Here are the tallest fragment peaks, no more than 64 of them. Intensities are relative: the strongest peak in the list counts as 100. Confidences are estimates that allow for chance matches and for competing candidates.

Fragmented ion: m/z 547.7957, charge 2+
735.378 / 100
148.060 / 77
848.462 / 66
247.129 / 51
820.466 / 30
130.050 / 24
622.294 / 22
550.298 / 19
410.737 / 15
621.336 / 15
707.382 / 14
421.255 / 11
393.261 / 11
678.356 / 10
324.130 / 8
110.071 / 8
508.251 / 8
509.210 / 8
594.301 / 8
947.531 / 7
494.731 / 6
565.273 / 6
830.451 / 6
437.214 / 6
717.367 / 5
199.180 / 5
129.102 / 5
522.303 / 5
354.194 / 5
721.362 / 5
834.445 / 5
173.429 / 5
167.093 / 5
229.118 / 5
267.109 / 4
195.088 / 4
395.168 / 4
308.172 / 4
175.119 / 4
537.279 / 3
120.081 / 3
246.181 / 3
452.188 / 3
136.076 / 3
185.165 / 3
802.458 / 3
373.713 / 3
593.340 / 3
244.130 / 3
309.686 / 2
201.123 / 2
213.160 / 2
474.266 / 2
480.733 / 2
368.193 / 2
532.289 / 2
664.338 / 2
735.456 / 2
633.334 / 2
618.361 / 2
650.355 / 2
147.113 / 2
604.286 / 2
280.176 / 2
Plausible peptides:
- ILGHEAGGIVE [confident, 99%]
Mods: none
Molecular formula: C48H79N13O16
Precursor error: +0.1 ppm
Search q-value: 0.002
Order not shown by the fragments: I1-H4
Labelled peaks:
- 110.071: immonium H
- 130.050: y1-H2O
- 148.060: y1
- 167.093: internal-GH-CO
- 185.165: internal-IV-CO
- 195.088: internal-GH
- 199.180: a2
- 213.160: internal-IV
- 229.118: y2-H2O
- 247.129: y2
- 267.109: internal-HE
- 308.172: internal-LGH
- 324.130: internal-GHE
- 368.193: b8^2+
- 393.261: a4
- 395.168: internal-GHEA
- 421.255: b4
- 437.214: internal-LGHE
- 474.266: b10^2+
- 522.303: a5
- 532.289: b5-H2O
- 550.298: b5
- 593.340: a6
- 621.336: b6
- 678.356: b7
- 707.382: a8
- 717.367: b8-H2O
- 735.378: b8
- 820.466: a9
- 830.451: b9-H2O
- 848.462: b9
- 947.531: b10

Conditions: The digestion used trypsin. Acquisition details: instrument Orbitrap Fusion, fragmentation HCD.